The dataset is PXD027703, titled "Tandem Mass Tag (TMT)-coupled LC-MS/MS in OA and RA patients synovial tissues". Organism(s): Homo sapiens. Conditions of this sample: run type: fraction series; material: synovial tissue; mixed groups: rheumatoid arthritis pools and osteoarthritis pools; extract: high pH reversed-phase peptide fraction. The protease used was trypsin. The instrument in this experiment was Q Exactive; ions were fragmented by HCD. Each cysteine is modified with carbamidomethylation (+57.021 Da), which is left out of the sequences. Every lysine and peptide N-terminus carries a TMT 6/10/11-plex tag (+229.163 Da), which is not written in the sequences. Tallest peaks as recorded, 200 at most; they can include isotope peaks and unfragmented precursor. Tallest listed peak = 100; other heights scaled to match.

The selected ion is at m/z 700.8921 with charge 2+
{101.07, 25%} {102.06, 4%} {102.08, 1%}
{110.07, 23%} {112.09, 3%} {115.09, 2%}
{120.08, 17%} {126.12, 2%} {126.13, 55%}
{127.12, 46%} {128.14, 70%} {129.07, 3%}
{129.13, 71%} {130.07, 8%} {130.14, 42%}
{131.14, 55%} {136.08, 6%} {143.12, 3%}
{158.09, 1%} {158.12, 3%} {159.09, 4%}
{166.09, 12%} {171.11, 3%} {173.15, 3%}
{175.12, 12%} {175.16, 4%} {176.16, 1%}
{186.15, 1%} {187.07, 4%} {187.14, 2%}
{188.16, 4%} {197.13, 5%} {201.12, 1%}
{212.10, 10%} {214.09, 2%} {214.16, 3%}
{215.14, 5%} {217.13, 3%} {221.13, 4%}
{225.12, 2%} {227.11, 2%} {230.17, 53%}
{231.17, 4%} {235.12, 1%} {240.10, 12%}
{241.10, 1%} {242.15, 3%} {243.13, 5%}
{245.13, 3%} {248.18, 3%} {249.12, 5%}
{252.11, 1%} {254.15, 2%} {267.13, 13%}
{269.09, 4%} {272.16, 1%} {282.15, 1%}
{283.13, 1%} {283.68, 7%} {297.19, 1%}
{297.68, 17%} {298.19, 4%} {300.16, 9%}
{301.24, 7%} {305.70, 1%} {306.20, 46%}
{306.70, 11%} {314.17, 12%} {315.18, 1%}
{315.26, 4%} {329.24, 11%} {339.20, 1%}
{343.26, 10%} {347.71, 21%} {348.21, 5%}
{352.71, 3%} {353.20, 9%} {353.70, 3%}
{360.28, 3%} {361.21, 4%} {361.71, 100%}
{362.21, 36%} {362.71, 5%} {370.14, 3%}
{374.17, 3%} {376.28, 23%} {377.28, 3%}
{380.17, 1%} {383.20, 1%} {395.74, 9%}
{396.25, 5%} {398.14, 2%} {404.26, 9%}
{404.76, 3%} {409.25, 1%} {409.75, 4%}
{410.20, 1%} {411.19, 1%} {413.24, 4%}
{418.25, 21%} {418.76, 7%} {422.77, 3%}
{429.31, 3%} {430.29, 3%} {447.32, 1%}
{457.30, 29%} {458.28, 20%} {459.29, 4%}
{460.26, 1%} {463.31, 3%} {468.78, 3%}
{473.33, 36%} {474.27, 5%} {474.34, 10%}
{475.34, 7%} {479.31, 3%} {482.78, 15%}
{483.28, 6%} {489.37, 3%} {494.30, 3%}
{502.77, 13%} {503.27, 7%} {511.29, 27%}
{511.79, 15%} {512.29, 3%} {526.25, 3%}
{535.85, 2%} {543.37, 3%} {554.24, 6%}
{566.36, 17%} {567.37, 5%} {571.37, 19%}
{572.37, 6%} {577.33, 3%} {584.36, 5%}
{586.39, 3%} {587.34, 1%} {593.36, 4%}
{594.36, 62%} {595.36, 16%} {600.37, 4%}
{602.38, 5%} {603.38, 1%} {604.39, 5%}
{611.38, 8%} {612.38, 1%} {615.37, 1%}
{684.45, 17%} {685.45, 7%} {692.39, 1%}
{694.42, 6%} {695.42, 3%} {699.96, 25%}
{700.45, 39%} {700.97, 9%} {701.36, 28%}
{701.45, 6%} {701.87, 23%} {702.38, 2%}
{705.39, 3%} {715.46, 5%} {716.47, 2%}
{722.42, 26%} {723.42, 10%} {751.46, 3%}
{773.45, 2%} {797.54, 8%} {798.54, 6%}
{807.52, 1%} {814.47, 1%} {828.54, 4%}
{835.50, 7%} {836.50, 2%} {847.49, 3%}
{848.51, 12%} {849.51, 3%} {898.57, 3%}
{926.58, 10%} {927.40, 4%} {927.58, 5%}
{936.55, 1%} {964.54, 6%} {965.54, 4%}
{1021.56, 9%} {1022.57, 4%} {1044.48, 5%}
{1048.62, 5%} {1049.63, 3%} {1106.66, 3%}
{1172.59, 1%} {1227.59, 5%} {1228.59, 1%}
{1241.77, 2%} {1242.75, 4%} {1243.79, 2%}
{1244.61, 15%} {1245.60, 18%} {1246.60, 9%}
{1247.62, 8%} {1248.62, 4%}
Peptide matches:
1) LNHQLEGLTF (99%)
Mods: only the fixed ones | Elemental formula: C61[13C]4H102N15[15N]O18 | Calculated monoisotopic mass: 1399.7663 Da | Mass error: +2.4 ppm | Share of listed intensity explained: 46% | Backbone bonds with an ion: 9 of 9 | Protein match: Apolipoprotein A-IV (APOA4, P06727) | Species: Homo sapiens | Neutral mass: 1399.770 Da | Cleavage: one end was not made by the enzyme | Order not fixed by the main ion series: none
Interpreted peaks: 129.13 is tag reporter, 128.14 is tag reporter, 594.36 is b3, 126.13 is tag reporter, 131.14 is tag reporter, 230.17 is tag ion, 127.12 is tag reporter, 130.14 is tag reporter, 457.30 is b2, 511.29 is b7++, 722.42 is b4, 101.07 is imm(Q), 110.07 is imm(H), 418.25 is b5++, 566.36 is a3, 120.08 is imm(F), 595.36 is b3 isotope, 482.78 is b6++, 511.79 is b7++ isotope, 502.77 is b7-NH3++, 267.13 is y2, 166.09 is y1, 343.26 is b1, 723.42 is b4 isotope, 300.16 is internal-LEG, 1021.56 is b7, 835.50 is b5, 418.76 is b5++ isotope, 503.27 is b7-NH3++ isotope, 964.54 is b6, 483.28 is b6++ isotope, 694.42 is a4, 474.27 is b6-NH3++, 567.37 is a3 isotope, 249.12 is y2-H2O, 231.17 is tag ion isotope, 1022.57 is b7 isotope, 413.24 is internal-LEGL, 409.75 is b5-NH3++, 965.54 is b6 isotope, 315.26 is a1, 102.06 is imm(E), 577.33 is b3-NH3, 429.31 is a2, 705.39 is b4-NH3, 512.29 is b7++ 2nd isotope, 836.50 is b5 isotope, 126.12 is tag reporter, 254.15 is internal-GLT-H2O, 409.25 is b5-H2O++, 936.55 is a6, 272.16 is internal-GLT, 102.08 is imm(Q) isotope, 282.15 is internal-LEG-H2O, 380.17 is internal-NHQ